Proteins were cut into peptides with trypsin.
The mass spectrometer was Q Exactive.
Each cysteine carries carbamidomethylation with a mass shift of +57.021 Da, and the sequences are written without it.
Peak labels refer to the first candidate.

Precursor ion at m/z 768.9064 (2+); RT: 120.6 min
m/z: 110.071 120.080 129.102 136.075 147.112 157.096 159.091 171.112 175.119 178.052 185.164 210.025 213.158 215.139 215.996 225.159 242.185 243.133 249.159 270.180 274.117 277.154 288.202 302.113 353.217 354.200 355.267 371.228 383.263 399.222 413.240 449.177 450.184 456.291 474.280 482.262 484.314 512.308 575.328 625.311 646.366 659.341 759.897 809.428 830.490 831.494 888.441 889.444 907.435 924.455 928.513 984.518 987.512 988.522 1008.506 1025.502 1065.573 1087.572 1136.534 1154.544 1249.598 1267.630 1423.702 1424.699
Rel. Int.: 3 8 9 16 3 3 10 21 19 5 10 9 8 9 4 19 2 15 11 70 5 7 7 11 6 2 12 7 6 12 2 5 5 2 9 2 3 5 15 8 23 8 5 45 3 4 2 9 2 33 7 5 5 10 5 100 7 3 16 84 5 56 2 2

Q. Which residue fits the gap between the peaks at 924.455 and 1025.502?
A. Peak-to-peak difference 101.047; matches threonine (T), residue mass 101.048.

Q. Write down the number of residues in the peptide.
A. 13 amino acid residues.

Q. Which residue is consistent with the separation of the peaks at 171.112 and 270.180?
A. It works out to 99.068, which fits valine (V) (residue mass 99.068).

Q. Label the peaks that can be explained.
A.
y1 +R: 175.119
y2 +L: 288.202
y3 +W: 474.280
y4 +T: 575.328
y5 +A: 646.366
y6 +Y: 809.428
y7 +D: 924.455
y8 +T: 1025.502
y9 +E: 1154.544
y10 +L: 1267.630
b2 +LG: 171.112
b3 +V: 270.180
b4 +L: 383.263
b5 +E: 512.308
b11: 1249.598
y7-NH3: 907.435
y9-H2O: 1136.534
y10-H2O(2+): 625.311
a3: 242.185
a4: 355.267
a5: 484.314
prec-H2O(2+): 759.897
GV-CO internal: 129.102
GV internal: 157.096
VL-CO internal: 185.164
VL internal: 213.158
LE-CO internal: 215.139
LE internal: 243.133
GVLE internal: 399.222
Imm-Y: 136.075
Imm-W: 159.091

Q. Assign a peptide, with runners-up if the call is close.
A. LGVLETDYATWLR - firm

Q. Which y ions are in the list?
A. y1, y2, y3, y4, y5, y6, y7, y8, y9 and y10.